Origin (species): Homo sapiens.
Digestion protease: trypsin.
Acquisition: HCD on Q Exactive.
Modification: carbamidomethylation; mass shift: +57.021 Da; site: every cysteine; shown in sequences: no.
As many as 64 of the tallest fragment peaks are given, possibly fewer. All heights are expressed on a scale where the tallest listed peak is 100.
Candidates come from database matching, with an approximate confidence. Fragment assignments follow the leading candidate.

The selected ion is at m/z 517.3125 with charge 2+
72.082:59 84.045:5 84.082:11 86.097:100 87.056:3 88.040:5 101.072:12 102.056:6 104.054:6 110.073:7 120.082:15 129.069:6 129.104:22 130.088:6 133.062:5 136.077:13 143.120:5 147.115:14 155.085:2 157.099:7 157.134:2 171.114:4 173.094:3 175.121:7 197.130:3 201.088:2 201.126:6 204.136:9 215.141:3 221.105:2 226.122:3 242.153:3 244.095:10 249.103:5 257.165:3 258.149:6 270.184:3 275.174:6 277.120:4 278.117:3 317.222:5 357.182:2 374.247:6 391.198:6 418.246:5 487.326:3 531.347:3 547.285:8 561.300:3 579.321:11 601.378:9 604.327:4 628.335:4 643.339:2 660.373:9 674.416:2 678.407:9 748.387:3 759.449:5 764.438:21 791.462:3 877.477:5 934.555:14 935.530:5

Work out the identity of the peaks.
* 86.097 = imm(L/I)
* 72.082 = imm(V)
* 129.104 = a2
* 764.438 = y6
* 147.115 = y1
* 934.555 = y8
* 136.077 = imm(Y)
* 101.072 = imm(Q)
* 84.082 = imm(K-NH3)
* 660.373 = b6
* 601.378 = y5
* 157.099 = b2
* 275.174 = y2
* 258.149 = y2-NH3
* 130.088 = y1-NH3
* 374.247 = y3
* 84.045 = imm(Q-NH3)
* 143.120 = internal GI-CO
* 759.449 = b7
* 171.114 = internal GI
* 487.326 = y4
* 278.117 = internal YN
* 270.184 = b3
* 257.165 = y2-H2O
* 87.056 = imm(N)

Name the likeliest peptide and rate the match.
VGIYNLVQK [very high, 99%]

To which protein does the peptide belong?
X-ray repair cross-complementing protein 6 (XRCC6, P12956), residues 271 to 279.

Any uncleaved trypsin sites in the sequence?
No missed sites.